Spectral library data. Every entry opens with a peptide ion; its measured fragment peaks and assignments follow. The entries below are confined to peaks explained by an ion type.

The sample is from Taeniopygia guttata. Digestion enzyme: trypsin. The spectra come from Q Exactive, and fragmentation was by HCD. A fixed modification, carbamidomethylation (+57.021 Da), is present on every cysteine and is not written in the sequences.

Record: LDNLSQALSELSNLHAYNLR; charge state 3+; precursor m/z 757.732
157.134	12	internal-AL-CO
175.119	45	y1
185.128	11	internal-AL
200.103	5	internal-QA
200.139	36	internal-NL-CO
201.123	40	a2
216.098	37	internal-SQ
228.135	27	internal-NL
229.118	62	b2
230.077	23	internal-DN
243.134	14	internal-EL
287.135	36	internal-SQA
288.204	9	y2
312.154	8	internal-LSE-H2O
315.166	14	a3
325.151	5	b3-H2O
330.165	6	internal-LSE
343.161	100	b3
400.219	5	internal-LSQA
402.244	11	y3
428.251	21	a4
456.245	15	b4
565.308	23	y4
636.349	46	y5
708.863	5	y12 2+
765.404	5	y13 2+
765.903	10	y13 2+ isotope
773.403	65	y6
800.923	13	y14 2+
864.958	27	y15 2+
886.493	17	y7
908.464	13	y16 2+
1000.535	17	y8
1087.564	56	y9
1200.646	26	y10
1329.693	17	y11
1416.720	35	y12
1529.797	13	y13
ID confidence: secure, 99%

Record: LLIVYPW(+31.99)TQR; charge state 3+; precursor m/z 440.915
136.076	95	Y immonium
175.119	32	y1
185.165	52	internal-IV-CO
199.180	100	a2
213.159	30	internal-IV
227.175	89	b2
235.144	14	internal-VY-CO
263.138	5	internal-VY
286.150	6	y2-NH3
303.176	22	y2
316.128	3	internal-PW(+31.99)
326.243	7	internal-LIV
340.258	33	b3
376.224	12	internal-IVY
387.202	5	y3-NH3
404.225	59	y3
489.306	3	internal-LIVY
604.283	19	y4-H2O
622.293	12	y4
701.331	11	y5-H2O
719.346	17	y5
882.400	10	y6
ID confidence: probable, 90%